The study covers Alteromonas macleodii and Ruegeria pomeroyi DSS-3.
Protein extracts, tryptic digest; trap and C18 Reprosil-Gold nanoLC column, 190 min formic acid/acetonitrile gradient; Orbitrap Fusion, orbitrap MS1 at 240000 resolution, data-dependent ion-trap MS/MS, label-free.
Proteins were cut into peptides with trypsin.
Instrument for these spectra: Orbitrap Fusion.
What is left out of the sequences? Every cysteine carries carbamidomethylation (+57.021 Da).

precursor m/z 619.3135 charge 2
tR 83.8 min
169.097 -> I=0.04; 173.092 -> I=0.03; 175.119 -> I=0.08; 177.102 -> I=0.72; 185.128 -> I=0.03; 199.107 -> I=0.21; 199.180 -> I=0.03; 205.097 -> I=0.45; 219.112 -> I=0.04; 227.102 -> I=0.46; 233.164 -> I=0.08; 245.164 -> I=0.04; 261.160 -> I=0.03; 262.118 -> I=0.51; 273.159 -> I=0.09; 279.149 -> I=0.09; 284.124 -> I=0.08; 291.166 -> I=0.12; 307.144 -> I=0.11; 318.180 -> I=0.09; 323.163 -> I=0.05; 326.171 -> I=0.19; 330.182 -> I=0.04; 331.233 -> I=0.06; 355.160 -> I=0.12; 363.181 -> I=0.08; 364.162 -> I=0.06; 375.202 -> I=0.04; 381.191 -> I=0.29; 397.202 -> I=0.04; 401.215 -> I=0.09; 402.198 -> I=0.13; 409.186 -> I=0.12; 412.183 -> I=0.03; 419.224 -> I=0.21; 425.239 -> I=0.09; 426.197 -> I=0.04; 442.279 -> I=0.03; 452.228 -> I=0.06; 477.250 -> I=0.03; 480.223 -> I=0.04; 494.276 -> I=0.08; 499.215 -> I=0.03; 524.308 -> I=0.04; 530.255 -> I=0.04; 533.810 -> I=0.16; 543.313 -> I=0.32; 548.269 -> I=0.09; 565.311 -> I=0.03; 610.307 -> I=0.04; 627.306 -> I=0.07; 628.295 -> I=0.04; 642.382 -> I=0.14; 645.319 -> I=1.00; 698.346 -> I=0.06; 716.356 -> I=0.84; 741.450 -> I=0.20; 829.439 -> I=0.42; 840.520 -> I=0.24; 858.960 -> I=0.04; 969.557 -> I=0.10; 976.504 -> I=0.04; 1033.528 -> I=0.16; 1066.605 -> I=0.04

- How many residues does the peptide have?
  Residue count: 12.

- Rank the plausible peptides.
  GFGFIAPEQGSK (0.99)

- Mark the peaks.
  645.319 y6; 716.356 y7; 177.102 a2; 262.118 b3; 227.102 internal PE; 205.097 b2; 829.439 y8; 381.191 a4; 419.224 y4; 199.107 internal PE-CO; 1033.528 y10; 402.198 y4-NH3; 355.160 internal PEQ; 291.166 y3; 409.186 b4; 401.215 y4-H2O; 318.180 internal GFI; 273.159 y3-H2O; 548.269 y5; 233.164 internal FI-CO; 627.306 y6-H2O; 698.346 y7-H2O; 323.163 y6(2+); 628.295 y6-NH3; 976.504 y9; 610.307 prec-H2O(2+); 169.097 internal AP; 426.197 internal APEQ; 530.255 y5-H2O; 499.215 internal PEQGS; 185.128 internal IA; 412.183 internal PEQG; 261.160 internal FI
Probable second peptide in the scan: TAPEVVVPDALK/2 at m/z 619.85, with 173.092 b2; 331.233 y3; 543.313 y5; 642.382 y6; 741.450 y7; 840.520 y8; 969.557 y9; 1066.605 y10